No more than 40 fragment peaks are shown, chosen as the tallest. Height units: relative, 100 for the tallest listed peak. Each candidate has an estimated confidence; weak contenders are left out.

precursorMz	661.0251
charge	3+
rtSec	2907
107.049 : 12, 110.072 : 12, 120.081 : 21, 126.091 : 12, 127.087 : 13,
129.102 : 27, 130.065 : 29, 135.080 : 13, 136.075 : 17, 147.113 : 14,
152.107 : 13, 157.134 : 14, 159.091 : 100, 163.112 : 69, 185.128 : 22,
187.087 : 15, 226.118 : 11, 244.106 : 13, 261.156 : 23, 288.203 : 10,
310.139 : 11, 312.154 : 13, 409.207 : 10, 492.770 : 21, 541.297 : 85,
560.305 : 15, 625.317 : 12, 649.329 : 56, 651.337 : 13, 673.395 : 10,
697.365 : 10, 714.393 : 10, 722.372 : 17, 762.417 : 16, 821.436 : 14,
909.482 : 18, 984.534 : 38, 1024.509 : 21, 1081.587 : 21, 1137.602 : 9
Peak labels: 147.113: y1 +K; 261.156: y2 +N; 560.305: y5 +EAV; 984.534: y9; 492.770: y9^2; 1081.587: y10 +P; 541.297: y10^2; 714.393: b6; 129.102: y1-H2O; 127.087: b2-H2O^2; 697.365: b6-NH3; 244.106: internal WG; 310.139: internal PPD; 312.154: internal PDV; 409.207: internal PPDV; 625.317: internal PDVIEA; 651.337: internal PPDVIE; 159.091: immonium W
Putative peptide: VK(+43.01)SLWGWPPDVIEAVNK [35%]; else (+43.01)-VKSLWGWPPDVIEAVNK [5%]; else another sequence or form [60%]
The site of the modification is ambiguous.
Measured neutral mass: 1980.053 Da

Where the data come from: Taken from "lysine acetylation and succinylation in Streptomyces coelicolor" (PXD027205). Species of origin: Streptomyces coelicolor. The study maps lysine acetylation and succinylation in Streptomyces coelicolor and tests how deleting the sirtuin-type deacylases CobB1 and CobB2 changes them. Wild type was profiled for the acetylome, and wild type, ∆SccobB1 and ∆SccobB2 were quantified in three biological replicates after antibody enrichment of acetylated or succinylated peptides. The peptides come from proteins digested with trypsin. MS2 spectra: HCD, acquired on Q Exactive HF-X.